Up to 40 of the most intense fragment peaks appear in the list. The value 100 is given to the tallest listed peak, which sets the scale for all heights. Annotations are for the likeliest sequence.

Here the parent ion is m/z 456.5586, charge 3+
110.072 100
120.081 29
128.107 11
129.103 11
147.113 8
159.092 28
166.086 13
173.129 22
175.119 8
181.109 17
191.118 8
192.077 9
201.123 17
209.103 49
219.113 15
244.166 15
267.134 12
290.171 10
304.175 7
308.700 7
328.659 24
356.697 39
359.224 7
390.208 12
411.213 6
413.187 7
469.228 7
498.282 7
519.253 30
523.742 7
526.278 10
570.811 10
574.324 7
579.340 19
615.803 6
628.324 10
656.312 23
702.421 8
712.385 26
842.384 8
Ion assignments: 175.119 [y1 +R], 390.208 [y3 +QS], 519.253 [y4 +E], 656.312 [y5 +H], 328.659 [y5(2+)], 842.384 [y6 +W], 523.742 [y8(2+) +GF], 615.803 [y10(2+) +AL], 209.103 [b2 +HA], 526.278 [b5 +LGF], 413.187 [y6-NH3(2+)], 304.175 [b3-H2O], 181.109 [a2], 498.282 [a5], 110.072 [H immonium], 120.081 [F immonium], 159.092 [W immonium]
Top hit: HALGFWHEQSR
ID confidence: uncertain
Runners-up: HAIGFWHEQSR (uncertain)
The sequence fits with Ile and with Leu.

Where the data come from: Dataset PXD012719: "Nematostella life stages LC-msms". Sample species: Nematostella vectensis. Cleavage enzyme: trypsin. Instrument = Q Exactive; fragmentation = HCD.